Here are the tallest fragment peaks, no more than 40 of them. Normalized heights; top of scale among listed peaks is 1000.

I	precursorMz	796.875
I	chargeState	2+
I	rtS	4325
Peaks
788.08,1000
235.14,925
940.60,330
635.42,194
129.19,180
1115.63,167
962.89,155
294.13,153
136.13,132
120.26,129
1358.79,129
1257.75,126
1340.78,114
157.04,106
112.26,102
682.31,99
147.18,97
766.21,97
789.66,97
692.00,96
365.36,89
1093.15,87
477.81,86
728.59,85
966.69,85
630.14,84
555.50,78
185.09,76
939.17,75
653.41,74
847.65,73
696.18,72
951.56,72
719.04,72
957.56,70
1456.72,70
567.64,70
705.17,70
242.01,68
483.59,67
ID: HPTDSDPFSMLAFK (prob. 99%)
PTMs: none; Molecular formula: C72H105N17O22S; Cleavages seen: 8 of 13; Observed mass: 1591.735 Da; Order not shown by the fragments: D4-D6, P7-M10
Peak identities:
y1 +K 147.18
y2 +F 294.13
y3 +A 365.36
y8 940.60
y11 +DSD 1257.75
y12 +T 1358.79
y13^2 +P 728.59
b2 +HP 235.14
b6 653.41
b10 1115.63
y1-H2O 129.19
y12-H2O 1340.78
b6-H2O 635.42
prec-H2O^2 788.08
immonium F 120.26

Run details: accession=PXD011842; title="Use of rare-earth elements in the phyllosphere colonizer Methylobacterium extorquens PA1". The biological material was derived from Methylorubrum extorquens PA1. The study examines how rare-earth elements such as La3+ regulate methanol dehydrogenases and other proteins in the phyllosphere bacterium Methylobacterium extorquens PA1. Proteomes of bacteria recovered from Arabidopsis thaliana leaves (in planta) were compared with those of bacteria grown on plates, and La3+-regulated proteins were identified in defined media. Proteins were proteolysed with trypsin. Instrument = Orbitrap Fusion; fragmentation = HCD. Fragment tolerance: 0.5 m/z.